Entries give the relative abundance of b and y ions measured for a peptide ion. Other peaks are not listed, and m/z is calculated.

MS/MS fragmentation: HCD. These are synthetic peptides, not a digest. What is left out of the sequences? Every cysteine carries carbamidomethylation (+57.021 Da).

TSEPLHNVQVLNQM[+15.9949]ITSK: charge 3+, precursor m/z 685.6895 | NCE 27
147.113 70 y1
189.087 260 b2
234.145 140 y2
318.130 90 b3
335.193 220 y3
362.189 20 y6²⁺
390.188 40 b7²⁺
419.210 100 y7²⁺
439.722 100 b8²⁺
475.752 140 y8²⁺
503.751 659 b9²⁺
525.287 50 y9²⁺
528.266 10 b5
553.285 380 b10²⁺
589.316 10 y10²⁺
595.312 160 y5
609.828 30 b11²⁺
665.325 50 b6
666.849 30 b12²⁺
723.371 240 y6
730.878 60 b13²⁺
764.401 110 y13²⁺
779.368 80 b7
804.396 60 b14²⁺
820.943 20 y14²⁺
837.413 999 y7
860.938 200 b15²⁺
869.469 649 y15²⁺
878.437 250 b8
911.462 20 b16²⁺
933.991 200 y16²⁺
950.498 579 y8
977.507 120 y17²⁺
1006.495 500 b9
1049.566 290 y9
1105.564 350 b10
1177.625 80 y10
1218.648 70 b11
1276.693 10 y11
1332.691 10 b12
1390.736 30 y12

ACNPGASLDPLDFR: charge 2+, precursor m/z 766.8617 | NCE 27
175.119 50 y1
232.075 539 b2
322.187 430 y2
346.118 260 b3
437.214 60 y3
443.171 30 b4
500.192 40 b5
571.229 110 b6
594.306 789 y11²⁺
647.351 769 y5
651.328 300 y12²⁺
658.261 40 b7
731.343 30 y13²⁺
762.378 310 y6
771.345 50 b8
875.462 220 y7
886.372 40 b9
962.494 470 y8
1033.531 170 y9
1090.553 200 y10
1187.605 999 y11
1301.648 200 y12

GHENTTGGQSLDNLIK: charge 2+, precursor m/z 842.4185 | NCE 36
147.113 200 y1
195.088 999 b2
260.197 160 y2
324.130 330 b3
438.173 140 b4
485.205 30 b10²⁺
487.324 170 y4
539.221 40 b5
602.351 80 y5
697.290 30 b7
754.311 30 b8
802.467 40 y7
882.370 50 b9
969.402 40 b10
1044.568 110 y10
1145.616 100 y11
1197.513 50 b12
1311.556 30 b13
1360.707 30 y13
1489.749 30 y14

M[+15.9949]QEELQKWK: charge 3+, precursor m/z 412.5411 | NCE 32
147.113 509 y1
231.147 70 y3²⁺
276.101 200 b2
295.176 70 y4²⁺
333.192 999 y2
351.719 270 y5²⁺
405.144 180 b3
416.240 120 y6²⁺
461.287 559 y3
480.761 130 y7²⁺
534.186 190 b4
589.346 280 y4
647.271 20 b5
702.430 140 y5
831.472 50 y6

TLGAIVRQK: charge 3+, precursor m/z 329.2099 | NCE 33
147.113 320 y1
215.139 50 b2
216.140 20 y3²⁺
265.674 40 y4²⁺
275.171 40 y2
322.216 180 y5²⁺
357.735 80 y6²⁺
386.245 140 y7²⁺
431.272 300 y3
530.341 999 y4
643.425 519 y5
714.462 90 y6
771.484 240 y7